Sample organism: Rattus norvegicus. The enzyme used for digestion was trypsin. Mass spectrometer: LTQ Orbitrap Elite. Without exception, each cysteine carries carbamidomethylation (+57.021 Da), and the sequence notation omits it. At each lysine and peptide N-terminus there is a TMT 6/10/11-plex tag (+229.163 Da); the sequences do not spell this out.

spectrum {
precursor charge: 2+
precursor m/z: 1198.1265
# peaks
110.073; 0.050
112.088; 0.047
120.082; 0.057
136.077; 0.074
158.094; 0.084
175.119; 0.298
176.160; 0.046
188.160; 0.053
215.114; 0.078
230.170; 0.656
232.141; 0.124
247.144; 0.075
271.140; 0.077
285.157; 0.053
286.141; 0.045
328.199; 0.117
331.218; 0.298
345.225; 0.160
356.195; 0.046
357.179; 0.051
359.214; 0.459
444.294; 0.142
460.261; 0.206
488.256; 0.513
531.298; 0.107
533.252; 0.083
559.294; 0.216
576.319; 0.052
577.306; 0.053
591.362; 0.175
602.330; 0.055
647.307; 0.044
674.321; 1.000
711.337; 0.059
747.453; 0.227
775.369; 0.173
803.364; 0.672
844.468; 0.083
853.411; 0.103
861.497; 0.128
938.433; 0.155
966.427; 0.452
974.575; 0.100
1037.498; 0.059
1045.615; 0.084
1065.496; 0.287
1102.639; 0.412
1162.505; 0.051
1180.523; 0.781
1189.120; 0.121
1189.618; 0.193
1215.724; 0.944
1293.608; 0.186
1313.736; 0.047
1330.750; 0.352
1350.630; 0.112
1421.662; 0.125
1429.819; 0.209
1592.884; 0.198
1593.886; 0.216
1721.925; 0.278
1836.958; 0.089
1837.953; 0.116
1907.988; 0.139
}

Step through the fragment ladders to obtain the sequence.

The neutral mass is 2394.238 Da for the 2+ precursor at m/z 1198.1265.

y ladder, starting at 19.018 for water plus a proton, read from the C-terminus:
y1 175.119: +156.101 = R
y2 232.141: +57.022 = G
y3 345.225: +113.084 = L/I
y4 444.294: +99.069 = V
y5 591.362: +147.068 = F
y 747.453: +156.091 = tentatively R, or G + V, order unknown
y 861.497: +114.044 = N
y 974.575: +113.078 = L/I
y 1045.615: +71.040 = A
y 1102.639: +57.024 = G
y 1215.724: +113.085 = L/I
y 1330.750: +115.026 = D
y 1429.819: +99.069 = V
y 1592.884: +163.065 = Y
y 1721.925: +129.041 = E
y 1836.958: +115.033 = D
y 1907.988: +71.030 = A
Remaining mass between the last y ion and MH+: 487.26 = a gap consistent with E + E, after taking off the terminal +229.16

b ladder, starting at 1.007 for a proton, read from the N-terminus:
b1 359.214: +358.207 = E with the terminal +229.16
b2 488.256: +129.042 = E
b3 559.294: +71.038 = A
b4 674.321: +115.027 = D
b5 803.364: +129.043 = E
b6 966.427: +163.063 = Y
b7 1065.496: +99.069 = V
b8 1180.523: +115.027 = D
b9 1293.608: +113.085 = L/I
b10 1350.630: +57.022 = G
b11 1421.662: +71.032 = A

Partial sequence: EEADEYVDLGALN[156.091 Da]FVLGR. Read L as L or I.

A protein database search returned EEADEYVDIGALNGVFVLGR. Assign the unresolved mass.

- GV: calculated 156.090, observed 156.091
Peptide mass: 2394.227 Da (calculated).

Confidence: firm, 99%
Peaks accounted for: 674.321 (b4), 1215.724 (y12), 1180.523 (b8), 803.364 (b5), 230.170 (cleaved tag), 488.256 (b2), 359.214 (b1), 966.427 (b6), 1102.639 (y11), 1330.750 (y13), 175.119 (y1), 331.218 (a1), 1065.496 (b7), 1721.925 (y16), 747.453 (y7), 559.294 (b3), 1593.886 (y15 isotope), 1429.819 (y14), 460.261 (a2), 1592.884 (y15), 1189.618 (precursor-NH3++), 1293.608 (b9), 591.362 (y5), 775.369 (a5), 345.225 (y3), 938.433 (a6), 444.294 (y4), 1907.988 (y18), 861.497 (y8), 1421.662 (b11), 232.141 (y2), 1189.120 (precursor-H2O++), 328.199 (y3-NH3), 1837.953 (y17 isotope), 1350.630 (b10), 531.298 (a3), 974.575 (y9), 1836.958 (y17), 1045.615 (y10), 158.094 (y1-NH3), 844.468 (y8-NH3), 215.114 (y2-NH3), 271.140 (int. NGV), 247.144 (int. VF), 136.077 (imm(Y)), 1037.498 (a7), 120.082 (imm(F)), 285.157 (int. LNG), 1162.505 (b8-H2O), 357.179 (int. DIGA), 112.088 (imm(R-NH3)), 356.195 (int. GALN), 286.141 (int. DIG)